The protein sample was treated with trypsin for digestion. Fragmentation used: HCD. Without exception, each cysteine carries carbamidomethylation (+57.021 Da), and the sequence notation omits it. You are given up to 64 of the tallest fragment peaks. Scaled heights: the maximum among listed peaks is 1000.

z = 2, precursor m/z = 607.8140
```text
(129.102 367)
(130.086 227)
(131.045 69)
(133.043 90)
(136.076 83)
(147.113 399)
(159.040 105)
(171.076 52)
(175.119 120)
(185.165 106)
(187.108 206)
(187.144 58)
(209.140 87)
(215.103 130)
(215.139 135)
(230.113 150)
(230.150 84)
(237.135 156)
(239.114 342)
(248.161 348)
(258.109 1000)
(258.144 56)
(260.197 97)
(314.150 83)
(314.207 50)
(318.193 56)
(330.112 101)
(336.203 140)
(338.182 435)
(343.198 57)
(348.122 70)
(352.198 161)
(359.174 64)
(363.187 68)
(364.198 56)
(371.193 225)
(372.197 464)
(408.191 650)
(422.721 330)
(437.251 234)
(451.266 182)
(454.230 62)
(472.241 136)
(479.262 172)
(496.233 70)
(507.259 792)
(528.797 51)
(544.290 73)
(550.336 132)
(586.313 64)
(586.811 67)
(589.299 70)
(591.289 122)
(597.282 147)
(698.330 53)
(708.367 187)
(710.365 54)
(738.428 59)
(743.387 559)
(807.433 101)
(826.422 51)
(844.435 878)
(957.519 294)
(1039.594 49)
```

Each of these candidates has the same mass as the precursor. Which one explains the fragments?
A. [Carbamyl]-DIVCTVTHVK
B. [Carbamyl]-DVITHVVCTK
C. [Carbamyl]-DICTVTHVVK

B

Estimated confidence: very strong, 99%
Matched peaks: 258.109: b2, 844.435: y7, 507.259: y4, 408.191: y3, 743.387: y6, 372.197: y6^2, 338.182: THV internal, 147.113: y1, 129.102: y1-18, 248.161: y2, 239.114: TH internal, 422.721: y7^2, 957.519: y8, 437.251: THVV internal, 130.086: y1-17, 371.193: b3, 708.367: b6, 451.266: VITH internal, 479.262: y8^2, 352.198: ITH internal, 237.135: HV internal, 230.113: a2, 336.203: HVV internal, 472.241: b4, 215.139: IT internal, 591.289: b5-18, 159.040: b1, 807.433: b7, 133.043: immonium C(cam), 209.140: HV-28 internal, 230.150: y2-18, 496.233: HVVC internal, 589.299: y5-17, 131.045: a1, 363.187: y6-18^2, 359.174: VVC internal, 454.230: b4-18, 187.144: IT-28 internal, 343.198: a3, 826.422: y7-18, 528.797: y9^2, 314.207: VIT internal